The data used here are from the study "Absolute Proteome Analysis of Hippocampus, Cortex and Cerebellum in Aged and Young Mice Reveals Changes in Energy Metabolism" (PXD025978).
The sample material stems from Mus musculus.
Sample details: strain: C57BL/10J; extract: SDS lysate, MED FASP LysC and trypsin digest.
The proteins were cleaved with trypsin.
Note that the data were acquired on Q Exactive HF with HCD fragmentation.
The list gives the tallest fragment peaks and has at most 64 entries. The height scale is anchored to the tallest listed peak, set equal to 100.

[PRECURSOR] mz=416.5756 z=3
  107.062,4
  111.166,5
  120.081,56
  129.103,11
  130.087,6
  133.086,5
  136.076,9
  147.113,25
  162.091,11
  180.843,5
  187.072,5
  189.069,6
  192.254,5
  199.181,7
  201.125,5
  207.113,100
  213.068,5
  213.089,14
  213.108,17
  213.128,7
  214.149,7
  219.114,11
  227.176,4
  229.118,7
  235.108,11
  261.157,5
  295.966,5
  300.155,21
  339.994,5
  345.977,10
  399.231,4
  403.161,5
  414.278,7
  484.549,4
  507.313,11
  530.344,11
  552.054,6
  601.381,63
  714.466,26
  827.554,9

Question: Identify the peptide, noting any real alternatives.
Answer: SFADLIANLRK
Posterior probability: 99%

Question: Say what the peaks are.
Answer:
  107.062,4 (?)
  111.166,5 (?)
  120.081,56 (immonium F)
  129.103,11 (y1-H2O)
  130.087,6 (y1-NH3)
  133.086,5 (?)
  136.076,9 (?)
  147.113,25 (y1)
  162.091,11 (?)
  180.843,5 (?)
  187.072,5 (int. AD)
  189.069,6 (?)
  192.254,5 (?)
  199.181,7 (int. LI-CO)
  201.125,5 (int. DL-CO)
  207.113,100 (a2)
  213.068,5 (?)
  213.089,14 (?)
  213.108,17 (?)
  213.128,7 (?)
  214.149,7 (?)
  219.114,11 (int. FA)
  227.176,4 (int. LI)
  229.118,7 (int. DL)
  235.108,11 (b2)
  261.157,5 (?)
  295.966,5 (?)
  300.155,21 (int. ADL)
  339.994,5 (?)
  345.977,10 (?)
  399.231,4 (?)
  403.161,5 (b4-H2O)
  414.278,7 (y7^2+)
  484.549,4 (?)
  507.313,11 (y9^2+)
  530.344,11 (y4)
  552.054,6 (?)
  601.381,63 (y5)
  714.466,26 (y6)
  827.554,9 (y7)

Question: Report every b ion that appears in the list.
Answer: b2.

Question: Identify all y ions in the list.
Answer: y1, y4, y5, y6, y7 and y9.